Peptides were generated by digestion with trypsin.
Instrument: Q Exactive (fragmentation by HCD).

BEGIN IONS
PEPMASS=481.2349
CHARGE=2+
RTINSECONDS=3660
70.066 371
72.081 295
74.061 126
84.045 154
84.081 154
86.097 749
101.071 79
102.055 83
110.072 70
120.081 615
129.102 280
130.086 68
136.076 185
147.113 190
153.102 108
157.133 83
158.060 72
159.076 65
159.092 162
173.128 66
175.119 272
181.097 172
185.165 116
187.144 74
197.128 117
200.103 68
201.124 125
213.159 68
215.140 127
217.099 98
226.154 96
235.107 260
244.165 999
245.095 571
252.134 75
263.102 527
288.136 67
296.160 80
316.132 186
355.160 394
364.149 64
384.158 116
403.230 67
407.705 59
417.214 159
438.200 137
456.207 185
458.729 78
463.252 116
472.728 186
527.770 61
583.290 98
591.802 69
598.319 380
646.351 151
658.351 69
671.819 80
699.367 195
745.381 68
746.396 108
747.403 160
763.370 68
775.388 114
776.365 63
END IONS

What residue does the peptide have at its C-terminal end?
K = lysine.

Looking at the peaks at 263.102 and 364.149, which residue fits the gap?
The spacing comes out at 101.047. That corresponds to threonine (T), residue mass 101.048.

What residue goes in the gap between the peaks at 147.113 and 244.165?
A residue mass of 97.053, that of proline (P), matches the observed gap of 97.052.

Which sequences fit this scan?
FDTPAADPK - high, 99%

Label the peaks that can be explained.
147.11 is y1, 244.17 is y2, 598.32 is y6, 699.37 is y7, 263.10 is b2, 364.15 is b3, 129.10 is y1-18, 130.09 is y1-17, 226.15 is y2-18, 245.10 is b2-18, 235.11 is a2, 355.16 is PAAD internal, 70.07 is imm. P, 74.06 is imm. T, 84.08 is imm. K-17, 120.08 is imm. F

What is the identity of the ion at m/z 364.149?
The annotation at m/z 364.149 is b3, which stands for the first 3 residues (FDT), charge 1+.

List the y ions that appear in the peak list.
y1, y2, y6 and y7.

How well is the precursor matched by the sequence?
The calculated m/z is 481.2349, so the error is 0.0 ppm.

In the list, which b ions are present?
b2 and b3.